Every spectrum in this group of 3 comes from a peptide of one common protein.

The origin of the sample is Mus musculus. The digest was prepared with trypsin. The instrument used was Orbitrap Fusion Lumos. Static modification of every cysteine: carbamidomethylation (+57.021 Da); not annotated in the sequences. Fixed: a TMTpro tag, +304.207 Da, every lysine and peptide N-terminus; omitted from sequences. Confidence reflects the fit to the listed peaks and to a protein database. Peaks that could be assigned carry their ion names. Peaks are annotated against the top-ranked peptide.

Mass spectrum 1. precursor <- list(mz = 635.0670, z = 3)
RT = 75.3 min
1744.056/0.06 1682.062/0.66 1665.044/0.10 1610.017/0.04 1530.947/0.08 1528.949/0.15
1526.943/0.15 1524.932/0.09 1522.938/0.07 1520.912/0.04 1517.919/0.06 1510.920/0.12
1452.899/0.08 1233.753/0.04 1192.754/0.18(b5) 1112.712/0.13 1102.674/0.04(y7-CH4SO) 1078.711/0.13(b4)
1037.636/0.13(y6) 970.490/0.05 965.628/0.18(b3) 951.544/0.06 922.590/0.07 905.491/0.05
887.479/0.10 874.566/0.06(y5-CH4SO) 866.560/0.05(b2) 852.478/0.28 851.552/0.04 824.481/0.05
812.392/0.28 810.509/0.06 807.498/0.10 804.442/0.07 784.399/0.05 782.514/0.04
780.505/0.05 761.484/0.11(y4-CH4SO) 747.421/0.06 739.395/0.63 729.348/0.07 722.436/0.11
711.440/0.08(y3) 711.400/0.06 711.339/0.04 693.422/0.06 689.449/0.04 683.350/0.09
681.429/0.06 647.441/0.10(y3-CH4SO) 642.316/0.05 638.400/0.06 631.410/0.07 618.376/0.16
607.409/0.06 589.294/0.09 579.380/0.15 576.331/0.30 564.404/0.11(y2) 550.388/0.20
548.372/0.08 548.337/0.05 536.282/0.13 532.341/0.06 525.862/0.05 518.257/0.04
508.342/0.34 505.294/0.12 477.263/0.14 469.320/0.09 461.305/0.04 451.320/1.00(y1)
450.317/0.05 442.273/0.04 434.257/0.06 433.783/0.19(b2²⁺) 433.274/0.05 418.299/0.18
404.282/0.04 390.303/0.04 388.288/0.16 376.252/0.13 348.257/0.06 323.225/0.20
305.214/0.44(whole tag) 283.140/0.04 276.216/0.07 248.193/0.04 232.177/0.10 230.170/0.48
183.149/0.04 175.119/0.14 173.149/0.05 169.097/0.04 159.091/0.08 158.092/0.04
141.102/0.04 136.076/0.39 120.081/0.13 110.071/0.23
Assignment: KEVLNM(+15.99)LK (confidence 98%)

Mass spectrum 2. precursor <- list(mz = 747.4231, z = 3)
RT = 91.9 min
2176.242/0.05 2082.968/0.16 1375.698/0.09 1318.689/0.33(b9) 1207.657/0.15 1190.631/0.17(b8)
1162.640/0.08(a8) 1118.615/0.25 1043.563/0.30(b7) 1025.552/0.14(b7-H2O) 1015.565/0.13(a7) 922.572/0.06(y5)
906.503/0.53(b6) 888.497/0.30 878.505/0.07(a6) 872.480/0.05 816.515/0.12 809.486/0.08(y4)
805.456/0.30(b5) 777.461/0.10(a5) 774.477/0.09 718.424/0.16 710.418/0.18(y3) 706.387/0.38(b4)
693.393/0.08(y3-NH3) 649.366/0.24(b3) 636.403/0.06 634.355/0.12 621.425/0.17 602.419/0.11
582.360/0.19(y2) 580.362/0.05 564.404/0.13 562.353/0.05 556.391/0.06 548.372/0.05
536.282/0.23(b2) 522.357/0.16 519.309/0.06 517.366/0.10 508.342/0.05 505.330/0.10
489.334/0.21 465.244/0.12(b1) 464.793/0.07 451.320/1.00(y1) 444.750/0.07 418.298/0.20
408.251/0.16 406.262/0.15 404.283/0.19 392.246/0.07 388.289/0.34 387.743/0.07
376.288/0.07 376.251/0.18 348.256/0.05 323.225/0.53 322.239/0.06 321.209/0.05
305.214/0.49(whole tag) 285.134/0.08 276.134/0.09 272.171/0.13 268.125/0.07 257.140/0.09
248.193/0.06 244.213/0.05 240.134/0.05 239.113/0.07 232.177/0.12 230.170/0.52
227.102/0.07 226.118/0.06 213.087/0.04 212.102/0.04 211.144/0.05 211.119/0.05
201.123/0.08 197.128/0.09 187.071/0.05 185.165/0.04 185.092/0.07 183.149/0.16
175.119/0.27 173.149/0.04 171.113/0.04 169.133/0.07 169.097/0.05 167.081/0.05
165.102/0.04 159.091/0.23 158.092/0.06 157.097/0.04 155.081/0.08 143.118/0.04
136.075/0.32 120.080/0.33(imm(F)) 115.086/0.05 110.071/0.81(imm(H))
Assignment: CAIGVTHFQLVQMK (confidence 99%)

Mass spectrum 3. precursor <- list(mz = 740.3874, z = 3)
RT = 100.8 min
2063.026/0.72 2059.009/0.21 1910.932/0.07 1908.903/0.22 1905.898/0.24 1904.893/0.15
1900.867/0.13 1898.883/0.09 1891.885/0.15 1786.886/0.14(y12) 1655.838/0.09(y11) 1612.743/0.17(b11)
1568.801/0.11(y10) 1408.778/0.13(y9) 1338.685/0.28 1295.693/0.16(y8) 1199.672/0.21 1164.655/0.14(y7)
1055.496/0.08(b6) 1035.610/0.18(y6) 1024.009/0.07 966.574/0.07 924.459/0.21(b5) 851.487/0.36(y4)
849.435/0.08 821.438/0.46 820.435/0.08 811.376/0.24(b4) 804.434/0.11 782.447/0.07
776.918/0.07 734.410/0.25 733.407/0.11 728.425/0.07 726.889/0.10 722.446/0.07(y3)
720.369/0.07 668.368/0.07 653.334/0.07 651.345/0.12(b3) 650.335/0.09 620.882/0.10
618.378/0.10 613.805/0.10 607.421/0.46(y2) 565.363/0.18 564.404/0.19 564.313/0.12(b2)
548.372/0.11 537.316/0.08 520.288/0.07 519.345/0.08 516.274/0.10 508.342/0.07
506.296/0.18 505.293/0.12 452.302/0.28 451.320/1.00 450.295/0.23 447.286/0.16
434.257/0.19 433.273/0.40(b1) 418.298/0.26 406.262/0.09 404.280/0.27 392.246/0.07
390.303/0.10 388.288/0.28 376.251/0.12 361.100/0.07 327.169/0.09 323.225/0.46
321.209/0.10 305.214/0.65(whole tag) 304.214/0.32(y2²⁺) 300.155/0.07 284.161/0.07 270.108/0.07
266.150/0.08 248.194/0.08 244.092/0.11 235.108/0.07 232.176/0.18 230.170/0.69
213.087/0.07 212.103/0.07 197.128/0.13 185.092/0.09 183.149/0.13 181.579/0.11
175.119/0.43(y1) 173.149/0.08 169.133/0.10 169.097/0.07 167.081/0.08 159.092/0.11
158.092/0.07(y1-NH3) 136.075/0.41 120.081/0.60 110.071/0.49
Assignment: QMSCLMEALEDKR (confidence 99%)

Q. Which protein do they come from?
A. Golgi apparatus protein 1 (Glg1, Q61543).

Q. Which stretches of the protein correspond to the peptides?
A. CAIGVTHFQLVQMK (730-743), KEVLNMLK (1044-1051), QMSCLMEALEDKR (1085-1097).

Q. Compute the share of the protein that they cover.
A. The protein has 1175 residues and they cover 35 of them (3%).